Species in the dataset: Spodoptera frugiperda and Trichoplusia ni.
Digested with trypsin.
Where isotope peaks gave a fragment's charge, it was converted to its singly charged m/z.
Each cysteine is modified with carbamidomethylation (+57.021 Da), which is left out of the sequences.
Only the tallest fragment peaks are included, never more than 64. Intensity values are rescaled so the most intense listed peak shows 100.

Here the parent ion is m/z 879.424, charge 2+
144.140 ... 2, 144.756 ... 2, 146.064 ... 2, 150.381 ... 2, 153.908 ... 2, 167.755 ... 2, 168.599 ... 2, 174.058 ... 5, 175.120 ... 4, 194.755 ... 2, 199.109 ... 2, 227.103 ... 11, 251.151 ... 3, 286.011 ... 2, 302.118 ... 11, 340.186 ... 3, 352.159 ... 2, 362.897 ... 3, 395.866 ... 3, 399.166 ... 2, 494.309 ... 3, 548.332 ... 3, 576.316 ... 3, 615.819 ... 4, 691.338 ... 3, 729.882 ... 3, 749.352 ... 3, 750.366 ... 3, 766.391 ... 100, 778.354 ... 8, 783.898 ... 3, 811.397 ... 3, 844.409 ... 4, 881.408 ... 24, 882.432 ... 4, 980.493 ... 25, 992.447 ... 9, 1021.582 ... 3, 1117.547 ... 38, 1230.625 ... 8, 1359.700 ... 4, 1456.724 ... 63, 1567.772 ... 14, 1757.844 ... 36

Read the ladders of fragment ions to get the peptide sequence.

The precursor m/z of 879.424 at charge 2+ translates to a neutral mass of 1756.833 Da.

From a start of water plus a proton (19.018), the y ions read from the C-terminal end:
y1 175.120: +156.102 = R
y? 766.391: +591.271 = an unassigned stretch
y? 881.408: +115.017 = D
y? 980.493: +99.085 = V
y? 1117.547: +137.054 = H
y? 1230.625: +113.078 = L/I
y? 1456.724: +226.099 = a mass that would fit E + P
Delta mass, final y ion to intact peptide (MH+): 301.12 = a mass that would fit D + W

b ions: N-terminus first, starting mass one proton (1.007):
b1 174.058: +173.051 = M with the terminal +42.01
b2 302.118: +128.060 = Q
b3 399.166: +97.048 = P
b? 778.354: +379.188 = an unassigned stretch
b? 992.447: +214.093 = a mass that would fit D + V

Given the precursor mass, the b ion at 399.166 and the y ion at 1230.625 break bonds that are 129.06 apart: E

That gives (ac)-MQPELHVD<gap 591.271>R; these steps do not settle the rest. Read L as L or I.

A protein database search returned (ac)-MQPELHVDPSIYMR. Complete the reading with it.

PSIYM weighs 591.273, for the gap of 591.271.
Calculated mass 1756.828 Da; observed 1756.833 Da.

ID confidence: 0.99
Assigned peaks: 146.064 = a1, 174.058 = b1, 175.120 = y1, 199.109 = int(PE-CO), 227.103 = int(PE), 251.151 = int(LH), 302.118 = b2, 340.186 = int(PEL), 352.159 = int(HVD), 399.166 = b3, 576.316 = int(PELHV), 615.819 = y10++, 691.338 = int(PELHVD), 749.352 = y6-NH3, 766.391 = y6, 778.354 = b6, 783.898 = y13-H2O++, 881.408 = y7, 980.493 = y8, 992.447 = b8, 1117.547 = y9, 1230.625 = y10, 1456.724 = y12, 1567.772 = y13-NH3, 1757.844 = p